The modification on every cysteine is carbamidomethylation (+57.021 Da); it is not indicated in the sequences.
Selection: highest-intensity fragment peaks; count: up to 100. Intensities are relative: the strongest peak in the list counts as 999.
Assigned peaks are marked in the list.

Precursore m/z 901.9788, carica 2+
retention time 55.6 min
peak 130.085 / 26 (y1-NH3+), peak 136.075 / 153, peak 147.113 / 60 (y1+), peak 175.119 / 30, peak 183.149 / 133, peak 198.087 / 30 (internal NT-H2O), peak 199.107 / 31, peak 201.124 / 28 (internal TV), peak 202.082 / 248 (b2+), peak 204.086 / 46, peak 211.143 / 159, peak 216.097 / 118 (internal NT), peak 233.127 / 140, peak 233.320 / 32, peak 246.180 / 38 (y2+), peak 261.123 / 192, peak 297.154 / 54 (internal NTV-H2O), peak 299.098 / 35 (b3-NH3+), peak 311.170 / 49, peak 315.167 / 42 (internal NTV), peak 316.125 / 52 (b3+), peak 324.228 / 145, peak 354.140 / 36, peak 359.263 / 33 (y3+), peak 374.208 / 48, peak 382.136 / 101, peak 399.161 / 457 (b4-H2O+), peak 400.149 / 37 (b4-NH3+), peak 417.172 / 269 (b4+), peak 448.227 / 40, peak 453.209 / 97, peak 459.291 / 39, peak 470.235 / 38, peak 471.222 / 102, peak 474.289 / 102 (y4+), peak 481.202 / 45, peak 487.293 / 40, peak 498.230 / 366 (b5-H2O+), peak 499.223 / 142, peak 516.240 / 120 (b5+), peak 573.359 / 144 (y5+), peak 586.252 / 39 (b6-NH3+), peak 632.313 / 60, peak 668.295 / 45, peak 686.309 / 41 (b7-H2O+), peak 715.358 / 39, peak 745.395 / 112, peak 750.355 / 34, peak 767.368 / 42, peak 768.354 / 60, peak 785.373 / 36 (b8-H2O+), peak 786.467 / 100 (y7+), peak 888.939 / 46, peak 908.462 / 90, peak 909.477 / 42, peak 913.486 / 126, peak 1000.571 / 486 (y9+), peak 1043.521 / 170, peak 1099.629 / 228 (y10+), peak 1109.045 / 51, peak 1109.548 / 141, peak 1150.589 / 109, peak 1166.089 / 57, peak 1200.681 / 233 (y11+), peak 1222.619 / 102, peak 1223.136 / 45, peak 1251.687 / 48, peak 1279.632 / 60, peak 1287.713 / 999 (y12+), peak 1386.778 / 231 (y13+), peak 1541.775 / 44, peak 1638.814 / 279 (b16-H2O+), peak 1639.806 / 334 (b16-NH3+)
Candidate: SNNTVSTVVDNVVDLVK (very strong, 99%)
Modified residues: none
Precursor error: +0.5 ppm
Bonds covered: 13 of 16
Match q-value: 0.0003
Neutral mass: 1801.943 Da

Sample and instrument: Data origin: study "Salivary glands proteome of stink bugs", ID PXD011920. Sample details: material: salivary glands (mature females); extract: soluble protein, trypsin digest. The proteins were cleaved with trypsin. The peptides were measured on Q Exactive Plus.